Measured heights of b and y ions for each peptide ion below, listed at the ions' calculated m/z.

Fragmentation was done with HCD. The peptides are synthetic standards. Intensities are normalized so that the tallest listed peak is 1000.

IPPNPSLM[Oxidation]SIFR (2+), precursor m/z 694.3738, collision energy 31
175.1190 <20> y1
211.1441 <120> b2
422.2398 <10> b4
483.7575 <60> y8(2+)
540.7789 <20> y9(2+)
589.3054 <90> y10(2+)
606.3246 <180> b6
637.8317 <1000> y11(2+)
669.3389 <10> y5
782.4229 <10> y6
869.4550 <20> y7
966.5077 <160> y8
1080.5507 <30> y9
1177.6034 <320> y10

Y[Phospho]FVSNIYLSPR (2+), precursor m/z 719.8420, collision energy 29
175.1190 <50> y1
272.1717 <200> y2
359.2037 <410> y3
391.1053 <430> b2
472.2878 <180> y4
490.1738 <120> b3
577.2058 <40> b4
635.3511 <610> y5
691.2487 <20> b5
748.4352 <200> y6
804.3328 <100> b6
862.4781 <270> y7
949.5101 <1000> y8
967.3961 <20> b7
1048.5786 <360> y9
1080.4802 <20> b8

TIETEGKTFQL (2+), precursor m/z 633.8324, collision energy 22
132.1019 <167> y1
215.1390 <667> b2
260.1605 <111> y2
344.1816 <278> b3
445.2293 <111> b4
526.7666 <111> y9(2+)
568.2852 <500> b10(2+)
574.2719 <111> b5
693.3930 <333> y6
822.4356 <167> y7
860.4360 <56> b8
923.4833 <444> y8
1007.5044 <222> b9
1052.5259 <1000> y9
1135.5630 <111> b10